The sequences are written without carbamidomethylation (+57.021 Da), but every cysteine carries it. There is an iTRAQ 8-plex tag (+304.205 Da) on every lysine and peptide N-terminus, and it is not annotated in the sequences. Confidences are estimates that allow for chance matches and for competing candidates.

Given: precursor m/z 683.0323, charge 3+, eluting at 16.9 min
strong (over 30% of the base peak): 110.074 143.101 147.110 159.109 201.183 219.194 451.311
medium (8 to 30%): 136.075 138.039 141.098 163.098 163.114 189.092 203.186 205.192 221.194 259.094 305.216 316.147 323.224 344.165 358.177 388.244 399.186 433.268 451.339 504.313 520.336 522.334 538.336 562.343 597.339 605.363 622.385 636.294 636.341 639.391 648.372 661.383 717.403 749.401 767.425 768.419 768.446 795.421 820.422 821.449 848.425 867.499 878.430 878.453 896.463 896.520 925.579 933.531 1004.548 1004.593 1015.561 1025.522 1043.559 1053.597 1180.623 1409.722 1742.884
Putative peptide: AGASGFTFHVETSK, probability 99%
PTMs: only the fixed ones; Molecular formula: C78[13C]14H143N23[15N]2O27; Theoretical neutral mass: 2046.0996 Da; Intensity explained: 32%; Bonds covered: 11 of 13; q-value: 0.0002; Order not fixed by the main ion series: A1-G2, S4-G5
Labelled peaks:
* 110.07 = imm H
* 433.27 = b2
* 451.31 = y1
* 504.31 = b3
* 520.34 = y2-H2O
* 538.34 = y2
* 639.39 = y3
* 648.37 = b5
* 767.43 = a6
* 768.45 = y4
* 795.42 = b6
* 867.50 = y5
* 878.45 = b7-H2O
* 896.46 = b7
* 1004.55 = y6
* 1025.52 = b8-H2O
* 1043.56 = b8
* 1180.62 = b9

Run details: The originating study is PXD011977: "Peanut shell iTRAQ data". Species: Arachis hypogaea. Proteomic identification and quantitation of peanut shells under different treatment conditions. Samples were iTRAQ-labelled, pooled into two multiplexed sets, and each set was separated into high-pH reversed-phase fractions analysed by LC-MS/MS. Sample conditions: run type: fraction series; material: shell; extract: high-pH reversed-phase peptide fraction; itraq channels: mixed treatment conditions. Digestion: trypsin. MS instrument: TripleTOF 5600.